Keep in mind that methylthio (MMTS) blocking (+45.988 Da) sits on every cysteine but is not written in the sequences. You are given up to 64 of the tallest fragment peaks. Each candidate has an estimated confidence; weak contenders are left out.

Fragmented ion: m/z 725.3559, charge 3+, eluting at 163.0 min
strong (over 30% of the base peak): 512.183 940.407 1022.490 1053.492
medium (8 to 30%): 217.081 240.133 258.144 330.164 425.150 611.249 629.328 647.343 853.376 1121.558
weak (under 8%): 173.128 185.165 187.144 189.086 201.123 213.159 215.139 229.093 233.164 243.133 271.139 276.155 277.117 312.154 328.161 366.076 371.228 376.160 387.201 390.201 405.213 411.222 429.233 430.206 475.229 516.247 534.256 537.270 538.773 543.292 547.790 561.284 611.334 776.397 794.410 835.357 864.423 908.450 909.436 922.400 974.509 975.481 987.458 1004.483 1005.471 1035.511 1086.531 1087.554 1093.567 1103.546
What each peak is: y2 (276.16) | y3 (425.15) | y4 (512.18) | y5 (611.25) | y7 (853.38) | y8 (940.41) | y9 (1053.49) | b2 (258.14) | b3 (405.21) | b4 (534.26) | b5 (647.34) | b6 (794.41) | b8 (908.45) | b9 (1022.49) | b10 (1121.56) | b10++ (561.28) | y8-H2O (922.40) | b2-H2O (240.13) | b3-H2O (387.20) | b4-H2O (516.25) | b5-H2O (629.33) | b6-H2O (776.40) | b9-H2O (1004.48) | b9-NH3 (1005.47) | b10-H2O (1103.55) | a10 (1093.57) | internal IS-CO (173.13) | internal VI-CO (185.17) | internal SE-CO (189.09) | internal IS (201.12) | internal VI (213.16) | internal EL-CO (215.14) | internal SE (217.08) | internal GGN (229.09) | internal EL (243.13) | internal GNV (271.14) | internal FE (277.12) | internal ISE-H2O (312.15) | internal GGNV (328.16) | internal ISE (330.16) | internal SCE (366.08) | internal FGGN (376.16) | internal FEL (390.20) | internal VISE (429.23) | internal FELF (537.27)
Ranked matches:
- EKFELFGGNVISELVSCEK (confidence 99%)
Mods: only the fixed ones | Formula: C96H152N22O31S2 | Monoisotopic mass: 2173.0435 Da | Precursor error: +1.1 ppm | Organism: Saccharomyces cerevisiae | Order taken from the database: E1-K2, E13-L14, E18-K19

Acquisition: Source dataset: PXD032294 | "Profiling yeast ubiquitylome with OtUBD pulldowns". The biological source of the sample is Saccharomyces cerevisiae. The sample: material: whole cell lysate, affinity pulldown eluate; medium: YPD; time: mid-exponential phase. Enzyme used for proteolysis: trypsin. Mass spectrometer: Q Exactive.